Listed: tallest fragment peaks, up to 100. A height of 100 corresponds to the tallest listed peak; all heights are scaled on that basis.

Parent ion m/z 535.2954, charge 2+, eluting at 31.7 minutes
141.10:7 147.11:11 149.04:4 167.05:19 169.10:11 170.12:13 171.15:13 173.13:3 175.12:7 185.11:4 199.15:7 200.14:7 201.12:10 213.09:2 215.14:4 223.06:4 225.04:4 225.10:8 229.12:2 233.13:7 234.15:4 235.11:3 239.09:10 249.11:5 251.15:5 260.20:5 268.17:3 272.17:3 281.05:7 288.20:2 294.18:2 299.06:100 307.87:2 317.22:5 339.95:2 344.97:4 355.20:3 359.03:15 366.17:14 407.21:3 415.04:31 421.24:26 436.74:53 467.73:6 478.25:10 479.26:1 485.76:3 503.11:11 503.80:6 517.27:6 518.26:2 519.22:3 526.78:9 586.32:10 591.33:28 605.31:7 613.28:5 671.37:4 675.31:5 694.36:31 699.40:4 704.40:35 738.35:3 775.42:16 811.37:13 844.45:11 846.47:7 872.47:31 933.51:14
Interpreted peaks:
y(1)+ +R	175.12
y(3)+ +TM	407.21
y(4)+ +A	478.25
y(5)+ +I	591.33
y(7)++ +HL	421.24
y(8)++ +E	485.76
b(2)+ +VE	229.12
b(3)+ +H	366.17
b(4)+ +L	479.26
a(2)+	201.12
parent-NH3++	526.78
Hits:
* VEHLIATMR (0.99)
PTMs: none
Molecular formula: C46H80N14O13S
Monoisotopic mass: 1068.5750 Da
Error: +1.2 ppm
Backbone bonds with an ion: 7 of 8
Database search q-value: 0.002
Neutral mass: 1068.576 Da
Peptide ends: one end was not made by the enzyme
Order not fixed by the main ion series: T7-M8

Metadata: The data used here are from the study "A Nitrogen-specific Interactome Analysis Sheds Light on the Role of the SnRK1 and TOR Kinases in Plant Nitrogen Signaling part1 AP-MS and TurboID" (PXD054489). Taxonomy: Arabidopsis thaliana. Experimental condition: strain: PSB-D cell culture; material: cell suspension culture cells. The digest was prepared with trypsin. The peptides were measured on Q Exactive.